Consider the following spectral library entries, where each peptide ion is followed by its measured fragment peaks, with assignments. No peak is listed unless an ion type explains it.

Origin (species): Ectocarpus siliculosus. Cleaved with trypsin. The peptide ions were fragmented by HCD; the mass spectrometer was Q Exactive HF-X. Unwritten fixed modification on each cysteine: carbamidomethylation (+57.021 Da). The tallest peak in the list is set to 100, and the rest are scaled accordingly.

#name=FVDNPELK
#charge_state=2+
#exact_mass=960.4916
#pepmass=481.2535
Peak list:
70.066,19 <imm P> / 72.082,66 <imm V> /
84.045,5 <imm E-H2O> / 84.081,15 <imm K-NH3> /
86.097,35 <imm L/I> / 102.056,5 <imm E> /
120.081,100 <imm F> / 129.103,27 <y(1)-H2O> /
130.087,5 <y(1)-NH3> / 147.113,12 <y(1)> /
199.108,3 <PE-CO internal> / 219.150,32 <a(2)> /
227.103,5 <PE internal> / 230.078,2 <DN internal> /
247.144,5 <b(2)> / 260.197,4 <y(2)> /
340.187,3 <PEL internal> / 486.293,8 <y(4)> /
600.336,5 <y(5)> / 715.361,14 <y(6)> /
814.430,4 <y(7)>
//
ID confidence: very high, 99%